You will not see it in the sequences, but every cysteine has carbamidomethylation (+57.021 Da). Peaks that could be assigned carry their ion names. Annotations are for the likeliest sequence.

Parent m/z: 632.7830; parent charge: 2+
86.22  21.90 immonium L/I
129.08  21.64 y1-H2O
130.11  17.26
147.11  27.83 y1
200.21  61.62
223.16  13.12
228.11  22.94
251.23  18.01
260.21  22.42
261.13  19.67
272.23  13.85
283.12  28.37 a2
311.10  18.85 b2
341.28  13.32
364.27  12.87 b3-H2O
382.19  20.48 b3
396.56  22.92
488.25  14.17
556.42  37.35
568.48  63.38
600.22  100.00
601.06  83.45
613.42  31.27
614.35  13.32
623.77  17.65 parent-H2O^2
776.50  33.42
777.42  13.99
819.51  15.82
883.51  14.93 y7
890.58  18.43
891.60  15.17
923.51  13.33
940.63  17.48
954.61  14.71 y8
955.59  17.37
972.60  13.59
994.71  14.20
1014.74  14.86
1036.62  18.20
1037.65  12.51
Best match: M(ox)YAALFEM(ox)EK, fairly high
PTMs: oxidation on M1 and oxidation on M8 | Molecular formula: C56H85N11O18S2 | Monoisotopic mass: 1263.5515 Da | Precursor error: -0.1 ppm | Intensity explained: 20% | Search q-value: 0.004 | Taxon: Toxoplasma gondii | Order taken from the database: M1-Y2, A4-E9

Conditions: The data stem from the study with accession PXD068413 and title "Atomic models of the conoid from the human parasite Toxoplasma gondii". Sample organism: Toxoplasma gondii. The protease used was trypsin. Analysis was carried out on Orbitrap Eclipse. Fragments were measured at unit resolution, so match them within 0.5 m/z.